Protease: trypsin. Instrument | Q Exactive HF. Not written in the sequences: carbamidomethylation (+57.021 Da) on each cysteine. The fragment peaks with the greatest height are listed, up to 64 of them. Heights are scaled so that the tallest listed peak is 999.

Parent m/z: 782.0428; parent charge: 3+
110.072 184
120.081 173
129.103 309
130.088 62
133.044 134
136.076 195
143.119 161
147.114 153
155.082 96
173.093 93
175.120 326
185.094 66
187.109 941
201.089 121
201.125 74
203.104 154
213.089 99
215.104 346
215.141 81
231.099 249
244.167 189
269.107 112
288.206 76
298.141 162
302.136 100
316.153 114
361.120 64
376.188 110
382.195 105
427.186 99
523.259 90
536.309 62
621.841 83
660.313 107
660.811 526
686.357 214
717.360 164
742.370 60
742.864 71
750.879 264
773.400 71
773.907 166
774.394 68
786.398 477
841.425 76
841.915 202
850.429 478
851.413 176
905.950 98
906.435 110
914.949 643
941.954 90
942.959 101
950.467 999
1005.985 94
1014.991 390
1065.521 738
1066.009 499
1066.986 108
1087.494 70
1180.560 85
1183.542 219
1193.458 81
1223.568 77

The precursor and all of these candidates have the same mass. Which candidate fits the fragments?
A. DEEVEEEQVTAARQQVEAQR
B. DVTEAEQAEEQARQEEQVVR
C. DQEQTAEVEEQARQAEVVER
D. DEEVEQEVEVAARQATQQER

The peptide is DVTEAEQAEEQARQEEQVVR (B). Matched b and y ion counts: 1 for A, 12 for B, 1 for C and 1 for D.

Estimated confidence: 0.99
Assignments: 173.093 = EA-CO internal | 175.120 = y1 | 187.109 = a2 | 201.089 = EA internal | 201.125 = VT internal | 203.104 = TE-CO internal | 213.089 = TE-H2O internal | 215.104 = b2 | 231.099 = TE internal | 298.141 = b3-H2O | 302.136 = TEA internal | 316.153 = b3 | 427.186 = b4-H2O | 621.841 = y10++ | 686.357 = y11++ | 750.879 = y12++ | 786.398 = y13++ | 841.425 = y14-H2O++ | 841.915 = y14-NH3++ | 850.429 = y14++ | 905.950 = y15-H2O++ | 906.435 = y15-NH3++ | 914.949 = y15++ | 941.954 = y16-NH3++ | 950.467 = y16++ | 1005.985 = y17-H2O++ | 1014.991 = y17++ | 1065.521 = y18++